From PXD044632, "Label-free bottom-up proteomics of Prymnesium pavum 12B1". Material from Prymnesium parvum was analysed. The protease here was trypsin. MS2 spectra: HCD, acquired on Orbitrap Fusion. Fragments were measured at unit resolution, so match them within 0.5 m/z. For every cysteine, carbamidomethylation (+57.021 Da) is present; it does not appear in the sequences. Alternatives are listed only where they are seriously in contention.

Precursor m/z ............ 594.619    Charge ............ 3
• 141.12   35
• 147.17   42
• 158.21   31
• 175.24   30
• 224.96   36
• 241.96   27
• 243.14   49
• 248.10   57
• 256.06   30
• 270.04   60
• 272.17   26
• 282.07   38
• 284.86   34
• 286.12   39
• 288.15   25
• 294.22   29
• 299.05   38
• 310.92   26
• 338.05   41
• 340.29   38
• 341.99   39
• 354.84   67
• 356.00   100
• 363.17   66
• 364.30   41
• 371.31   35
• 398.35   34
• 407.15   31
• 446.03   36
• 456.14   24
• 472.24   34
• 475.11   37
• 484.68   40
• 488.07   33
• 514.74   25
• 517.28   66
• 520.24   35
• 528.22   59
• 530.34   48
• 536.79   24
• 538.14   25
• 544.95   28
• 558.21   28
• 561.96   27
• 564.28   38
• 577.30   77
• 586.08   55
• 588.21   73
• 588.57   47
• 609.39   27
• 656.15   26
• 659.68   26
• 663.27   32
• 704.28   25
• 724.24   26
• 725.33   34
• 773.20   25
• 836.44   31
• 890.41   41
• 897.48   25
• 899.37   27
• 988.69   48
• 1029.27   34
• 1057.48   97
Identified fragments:
175.24: y1
517.28: y5
588.21: y6
725.33: y7
286.12: b2
1057.48: b11
704.28: b15 2+
536.79: b17 3+
897.48: b9-H2O
588.57: parent-H2O 3+
Rank 1: ERPAESSASAAHAAAAER
Probability correct: 0.90
Mods: none
Source protein: U3 small nucleolar RNA-associated protein 18 homolog (AB1Y20_016777, A0AB34ICW1)
Position in protein: 25-42
Observed mass: 1780.835 Da
Residues whose order the peaks leave open: E1-R2, P3-A11, A16-E17